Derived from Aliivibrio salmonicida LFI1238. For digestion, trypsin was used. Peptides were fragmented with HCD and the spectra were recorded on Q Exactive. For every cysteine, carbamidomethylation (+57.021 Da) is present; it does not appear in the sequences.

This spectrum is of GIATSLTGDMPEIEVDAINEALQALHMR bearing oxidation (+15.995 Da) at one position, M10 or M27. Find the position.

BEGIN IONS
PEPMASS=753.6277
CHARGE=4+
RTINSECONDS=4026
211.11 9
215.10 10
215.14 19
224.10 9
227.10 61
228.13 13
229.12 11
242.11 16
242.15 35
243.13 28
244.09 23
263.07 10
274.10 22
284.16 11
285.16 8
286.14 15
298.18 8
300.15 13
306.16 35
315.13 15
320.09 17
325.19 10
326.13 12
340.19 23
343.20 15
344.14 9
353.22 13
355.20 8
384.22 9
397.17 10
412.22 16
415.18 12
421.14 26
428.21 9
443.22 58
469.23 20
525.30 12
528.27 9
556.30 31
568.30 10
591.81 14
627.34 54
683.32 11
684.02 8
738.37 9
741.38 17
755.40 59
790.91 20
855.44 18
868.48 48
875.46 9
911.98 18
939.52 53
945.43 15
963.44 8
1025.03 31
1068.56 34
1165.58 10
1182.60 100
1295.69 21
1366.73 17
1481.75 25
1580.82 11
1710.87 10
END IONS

The modification is on M10: GIATSLTGDM(ox)PEIEVDAINEALQALHMR. M10, not M27, is consistent with y3 at 443.22, y6 at 755.40 and y10 at 1182.60.

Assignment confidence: 99%
Peak assignments:
m/z 211.11: internal EV-H2O
m/z 215.10: internal VD
m/z 215.14: internal LT
m/z 227.10: internal PE
m/z 228.13: internal IN
m/z 229.12: internal EV
m/z 242.15: b3
m/z 243.13: internal EI
m/z 244.09: internal NE
m/z 263.07: internal DM(ox)
m/z 274.10: internal TGD
m/z 286.14: internal VDA
m/z 300.15: internal DAI
m/z 306.16: y2
m/z 315.13: internal NEA
m/z 320.09: internal GDM(ox)
m/z 325.19: b4-H2O
m/z 326.13: internal EVD-H2O
m/z 340.19: internal PEI
m/z 343.20: b4
m/z 344.14: internal EVD
m/z 384.22: internal ALQA
m/z 412.22: b5-H2O
m/z 415.18: internal EVDA
m/z 421.14: internal TGDM(ox)
m/z 428.21: internal AINE
m/z 443.22: y3
m/z 469.23: internal PEIE
m/z 525.30: b6-H2O
m/z 556.30: y4
m/z 568.30: internal PEIEV
m/z 591.81: y10^2
m/z 627.34: y5
m/z 683.32: internal PEIEVD
m/z 738.37: y6-NH3
m/z 741.38: y13^2
m/z 755.40: y6
m/z 790.91: y14^2
m/z 855.44: y15^2
m/z 868.48: y7
m/z 911.98: y16^2
m/z 939.52: y8
m/z 945.43: b10-H2O
m/z 963.44: b10
m/z 1025.03: y18^2
m/z 1068.56: y9
m/z 1165.58: y10-NH3
m/z 1182.60: y10
m/z 1295.69: y11
m/z 1366.73: y12
m/z 1481.75: y13
m/z 1580.82: y14